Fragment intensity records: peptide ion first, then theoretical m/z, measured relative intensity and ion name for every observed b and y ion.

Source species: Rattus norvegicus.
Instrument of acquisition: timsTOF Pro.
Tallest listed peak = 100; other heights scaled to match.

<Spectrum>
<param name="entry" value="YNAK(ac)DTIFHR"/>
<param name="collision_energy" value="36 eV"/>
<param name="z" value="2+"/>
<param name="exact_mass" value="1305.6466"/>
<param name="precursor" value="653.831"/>
<mz_array>278.114 312.178 349.151 459.246 519.256 572.330 634.283 673.378 735.331 788.405 848.415 958.510 995.483 1029.548 1143.591</mz_array>
<intensity_array>42 53 19 100 22 25 34 90 15 73 24 28 16 37 16</intensity_array>
<assignment>"b_2" "y_2" "b_3" "y_3" "b_4" "y_4" "b_5" "y_5" "b_6" "y_6" "b_7" "y_7" "b_8" "y_8" "y_9"</assignment>
</Spectrum>

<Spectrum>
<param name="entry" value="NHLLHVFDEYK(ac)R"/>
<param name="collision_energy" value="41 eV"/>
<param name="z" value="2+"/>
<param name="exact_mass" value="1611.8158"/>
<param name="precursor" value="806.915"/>
<mz_array>252.109 345.224 365.193 478.277 508.288 615.336 637.330 714.405 752.357 861.473 899.426 976.500 998.494 1105.542 1135.553 1248.637 1361.721</mz_array>
<intensity_array>85 59 65 51 100 49 53 48 35 32 90 56 49 17 62 53 31</intensity_array>
<assignment>"b_2" "y_2" "b_3" "b_4" "y_3" "b_5" "y_4" "b_6" "y_5" "b_7" "y_6" "b_8" "y_7" "b_9" "y_8" "y_9" "y_10"</assignment>
</Spectrum>

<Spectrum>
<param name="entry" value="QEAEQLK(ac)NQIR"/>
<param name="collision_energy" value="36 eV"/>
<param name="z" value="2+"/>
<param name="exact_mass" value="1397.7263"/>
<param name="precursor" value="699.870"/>
<mz_array>258.108 288.203 329.146 416.262 458.188 530.305 586.247 699.331 700.410 813.494 869.436 941.553 1070.595 1111.538 1141.632 1224.622 1270.675</mz_array>
<intensity_array>28 18 62 33 57 61 34 30 100 92 24 18 38 24 35 4 15</intensity_array>
<assignment>"b_2" "y_2" "b_3" "y_3" "b_4" "y_4" "b_5" "b_6" "y_5" "y_6" "b_7" "y_7" "y_8" "b_9" "y_9" "b_10" "y_10"</assignment>
</Spectrum>

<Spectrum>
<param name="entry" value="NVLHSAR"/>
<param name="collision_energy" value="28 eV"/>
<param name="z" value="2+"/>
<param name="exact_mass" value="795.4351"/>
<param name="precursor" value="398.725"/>
<mz_array>214.119 246.156 327.203 333.188 464.262 470.247 583.331 682.399</mz_array>
<intensity_array>7 6 7 45 6 99 100 8</intensity_array>
<assignment>"b_2" "y_2" "b_3" "y_3" "b_4" "y_4" "y_5" "y_6"</assignment>
</Spectrum>

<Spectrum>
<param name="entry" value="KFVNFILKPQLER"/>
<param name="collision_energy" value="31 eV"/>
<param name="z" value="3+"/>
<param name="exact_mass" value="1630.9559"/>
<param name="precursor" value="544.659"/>
<mz_array>321.682 489.282 544.337 545.304 572.348 608.366 629.369 636.350 642.357 678.904 749.434 752.438 770.452 862.519 883.536 996.620 1143.688</mz_array>
<intensity_array>74 38 37 33 96 40 30 37 62 37 47 59 35 41 100 29 21</intensity_array>
<assignment>"y_5++" "b_4" "b_9++" "y_4" "y_9++" "b_10++" "y_10++" "b_5" "y_5" "y_11++" "b_6" "y_12++" "y_6" "b_7" "y_7" "y_8" "y_9"</assignment>
</Spectrum>